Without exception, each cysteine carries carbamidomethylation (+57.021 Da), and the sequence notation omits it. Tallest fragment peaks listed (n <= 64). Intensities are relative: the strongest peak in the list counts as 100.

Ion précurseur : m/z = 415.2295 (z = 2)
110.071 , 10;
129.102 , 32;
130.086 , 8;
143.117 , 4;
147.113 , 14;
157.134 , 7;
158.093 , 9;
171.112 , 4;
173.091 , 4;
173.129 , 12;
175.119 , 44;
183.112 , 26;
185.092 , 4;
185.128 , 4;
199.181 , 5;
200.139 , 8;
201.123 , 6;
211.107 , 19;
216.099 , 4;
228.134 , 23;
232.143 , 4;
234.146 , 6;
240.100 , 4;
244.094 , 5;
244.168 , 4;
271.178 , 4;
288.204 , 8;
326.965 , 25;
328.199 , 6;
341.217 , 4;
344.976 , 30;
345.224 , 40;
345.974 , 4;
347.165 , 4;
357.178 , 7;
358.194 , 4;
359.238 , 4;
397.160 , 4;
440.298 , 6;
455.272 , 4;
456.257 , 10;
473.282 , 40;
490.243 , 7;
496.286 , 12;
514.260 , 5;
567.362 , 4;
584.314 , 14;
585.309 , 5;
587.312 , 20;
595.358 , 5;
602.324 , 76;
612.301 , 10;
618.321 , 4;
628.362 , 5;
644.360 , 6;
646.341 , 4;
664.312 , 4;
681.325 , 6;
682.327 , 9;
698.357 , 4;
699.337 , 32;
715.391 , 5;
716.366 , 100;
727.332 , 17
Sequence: LNEQGLR, firm
Elemental formula: C34H60N12O12
Calculated mass: 828.4454 Da
Precursor error: -1.1 ppm
Backbone bonds with an ion: 6 of 6
Organism: Bos taurus
Observed mass: 828.444 Da
Order not fixed by the main ion series: none
Explained peaks: {"int GL-CO": 143.117, "y1-NH3": 158.093, "int GL": 171.112, "y1": 175.119, "a2": 200.139, "b2-NH3": 211.107, "int NE-CO": 216.099, "b2": 228.134, "int NE": 244.094, "y2-NH3": 271.178, "y2": 288.204, "y3-NH3": 328.199, "y3": 345.224, "b3": 357.178, "y4-H2O": 455.272, "y4-NH3": 456.257, "y4": 473.282, "y5-H2O": 584.314, "y5": 602.324, "y6-H2O": 698.357, "y6-NH3": 699.337, "y6": 716.366}

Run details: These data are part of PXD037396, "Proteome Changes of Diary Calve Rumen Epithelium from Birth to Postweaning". Taxon: Bos taurus. Conditions of this sample: strain: Holstein; material: rumen epithelium. The proteins had been digested by trypsin. The spectra come from Q Exactive HF, and fragmentation was by HCD.